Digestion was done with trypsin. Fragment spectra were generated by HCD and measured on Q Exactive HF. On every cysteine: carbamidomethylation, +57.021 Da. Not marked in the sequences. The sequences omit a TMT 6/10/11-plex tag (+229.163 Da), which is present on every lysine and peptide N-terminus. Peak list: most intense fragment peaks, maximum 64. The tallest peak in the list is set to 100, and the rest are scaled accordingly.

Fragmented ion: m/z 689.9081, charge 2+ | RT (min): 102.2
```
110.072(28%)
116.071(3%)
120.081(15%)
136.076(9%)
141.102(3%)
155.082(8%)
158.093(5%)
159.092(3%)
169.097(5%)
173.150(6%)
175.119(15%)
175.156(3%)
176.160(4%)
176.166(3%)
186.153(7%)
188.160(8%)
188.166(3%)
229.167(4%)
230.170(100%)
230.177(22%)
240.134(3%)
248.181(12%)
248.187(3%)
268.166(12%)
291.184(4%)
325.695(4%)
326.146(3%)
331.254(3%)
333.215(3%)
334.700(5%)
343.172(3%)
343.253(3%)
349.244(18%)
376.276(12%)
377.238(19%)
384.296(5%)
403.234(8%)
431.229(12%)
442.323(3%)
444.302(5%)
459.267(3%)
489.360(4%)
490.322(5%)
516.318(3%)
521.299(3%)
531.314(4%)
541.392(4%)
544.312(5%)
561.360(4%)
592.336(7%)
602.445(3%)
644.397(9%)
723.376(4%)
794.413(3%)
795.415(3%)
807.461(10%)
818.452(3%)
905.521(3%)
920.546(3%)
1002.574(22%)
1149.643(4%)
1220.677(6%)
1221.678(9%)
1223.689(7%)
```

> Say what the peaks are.
175.119 [y1 +R], 459.267 [y4 +VGQ], 905.521 [y8], 1002.574 [y9 +P], 377.238 [b1 +F], 531.314 [b3 +PG], 644.397 [b4 +L], 807.461 [b5 +Y], 920.546 [b6 +I], 158.093 [y1-17], 343.172 [y3-17], 349.244 [a1], 268.166 [int. PGL], 431.229 [int. PGLY], 544.312 [int. PGLYI], 120.081 [imm. F], 136.076 [imm. Y], 230.170 [whole tag]

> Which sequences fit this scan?
FPGLYIVGQR, firm, 99%

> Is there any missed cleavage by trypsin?
No missed sites.

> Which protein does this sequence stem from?
Phospholipid-transporting ATPase IC (ATP8B1, O43520), residues 1015 to 1024.

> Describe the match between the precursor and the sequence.
The calculated m/z comes out at 689.9059, for an error of +3.3 ppm.

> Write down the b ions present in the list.
b1, b3, b4, b5 and b6.